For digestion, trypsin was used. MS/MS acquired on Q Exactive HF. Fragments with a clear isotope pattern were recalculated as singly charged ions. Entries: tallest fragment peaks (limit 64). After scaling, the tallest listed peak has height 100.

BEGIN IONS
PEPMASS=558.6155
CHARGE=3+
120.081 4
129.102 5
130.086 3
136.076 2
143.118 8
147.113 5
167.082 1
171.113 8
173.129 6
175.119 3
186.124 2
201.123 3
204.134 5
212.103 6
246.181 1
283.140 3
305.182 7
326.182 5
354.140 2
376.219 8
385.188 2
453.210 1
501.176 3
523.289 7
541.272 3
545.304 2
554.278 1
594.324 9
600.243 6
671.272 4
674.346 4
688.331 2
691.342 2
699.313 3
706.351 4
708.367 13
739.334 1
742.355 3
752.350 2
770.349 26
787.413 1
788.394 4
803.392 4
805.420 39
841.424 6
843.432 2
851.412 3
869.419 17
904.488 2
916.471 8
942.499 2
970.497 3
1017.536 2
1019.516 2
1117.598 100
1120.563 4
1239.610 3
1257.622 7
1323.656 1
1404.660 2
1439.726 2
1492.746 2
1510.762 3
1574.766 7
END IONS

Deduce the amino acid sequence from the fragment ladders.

The neutral mass is 1672.825 Da for the 3+ precursor at m/z 558.6155.

y ladder, starting at 19.018 for water plus a proton, read from the C-terminus:
y1 147.113: +128.095 = K
y2 204.134: +57.021 = G
y3 305.182: +101.048 = T
y4 376.219: +71.037 = A
y5 523.289: +147.070 = F
y6 594.324: +71.035 = A
y7 708.367: +114.043 = N
y8 805.420: +97.053 = P
y9 904.488: +99.068 = V
y10 1019.516: +115.028 = D
y11 1120.563: +101.047 = T
y12 1257.622: +137.059 = H
y13 1404.660: +147.038 = M(+15.99)
y15 1574.766: +170.106 = tentatively A + V, or G + L/I, order unknown
Remaining mass between the last y ion and MH+: 99.07 = V

Starting from a proton (1.007), the b series reads from the N-terminus:
b2 171.113: +170.106 = tentatively A + V, or G + L/I, order unknown
b(n) 554.278: +383.165 = a gap, left open
b(n) 770.349: +216.071 = tentatively D + T, or E + S, order unknown
b(n) 869.419: +99.070 = V

The complement of y 1574.766 lies 71.04 from b 171.113: A
The complement of y 1404.660 lies 99.07 from b 171.113: V

The peptide in the match is VAVM[Oxidation]HTDVPNAFATGK, at 1672.824 Da by calculation.

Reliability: high
Ions assigned:
m/z 805.420: y8
m/z 770.349: b7
m/z 869.419: b8
m/z 708.367: y7
m/z 594.324: y6
m/z 143.118: a2
m/z 376.219: y4
m/z 171.113: b2
m/z 523.289: y5
m/z 1574.766: y15
m/z 1257.622: y12
m/z 305.182: y3
m/z 841.424: a8
m/z 212.103: int. PN
m/z 147.113: y1
m/z 204.134: y2
m/z 129.102: y1-H2O
m/z 706.351: b7-CH4SO
m/z 788.394: y8-NH3
m/z 120.081: Imm-F
m/z 1120.563: y11
m/z 1510.762: y15-CH4SO
m/z 283.140: int. PNA
m/z 1239.610: y12-H2O
m/z 851.412: b8-H2O
m/z 130.086: y1-NH3
m/z 742.355: a7
m/z 501.176: int. M[Oxidation]HTD
m/z 1019.516: y10
m/z 1404.660: y13
m/z 354.140: int. HTD
m/z 904.488: y9
m/z 691.342: y7-NH3
m/z 186.124: y2-H2O
m/z 1439.726: y14-CH4SO
m/z 453.210: int. HTDV
m/z 787.413: y8-H2O
m/z 554.278: b5